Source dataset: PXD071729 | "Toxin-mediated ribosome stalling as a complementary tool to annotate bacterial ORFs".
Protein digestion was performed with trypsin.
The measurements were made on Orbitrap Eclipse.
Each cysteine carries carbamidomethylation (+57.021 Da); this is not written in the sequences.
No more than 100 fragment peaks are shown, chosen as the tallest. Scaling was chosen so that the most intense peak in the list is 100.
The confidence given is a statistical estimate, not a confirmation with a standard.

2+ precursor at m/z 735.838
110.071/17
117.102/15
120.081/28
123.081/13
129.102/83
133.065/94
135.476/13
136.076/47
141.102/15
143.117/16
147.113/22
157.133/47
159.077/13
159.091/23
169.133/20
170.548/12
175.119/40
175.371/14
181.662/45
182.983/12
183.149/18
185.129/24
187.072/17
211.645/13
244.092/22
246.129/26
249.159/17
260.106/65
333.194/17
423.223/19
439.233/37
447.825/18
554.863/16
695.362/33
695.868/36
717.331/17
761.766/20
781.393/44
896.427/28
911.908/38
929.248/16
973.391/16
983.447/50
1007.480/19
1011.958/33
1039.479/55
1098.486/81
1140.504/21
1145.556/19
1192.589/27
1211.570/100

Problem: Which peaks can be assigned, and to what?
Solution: 175.119 = y1 +R, 439.233 = y3 +TY, 781.393 = y6 +GWV, 896.427 = y7 +D, 1098.486 = y9 +DS, 1211.570 = y10 +I, 260.106 = b2 +VC, 136.076 = immonium Y, 159.091 = immonium W

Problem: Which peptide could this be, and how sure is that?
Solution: VCIDSDGWVTYR
Reliability: secure

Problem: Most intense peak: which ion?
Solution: m/z 1211.570, ion y10, the last 10 residues (IDSDGWVTYR), charge 1+.

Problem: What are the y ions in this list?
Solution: y1, y3, y6, y7, y9 and y10.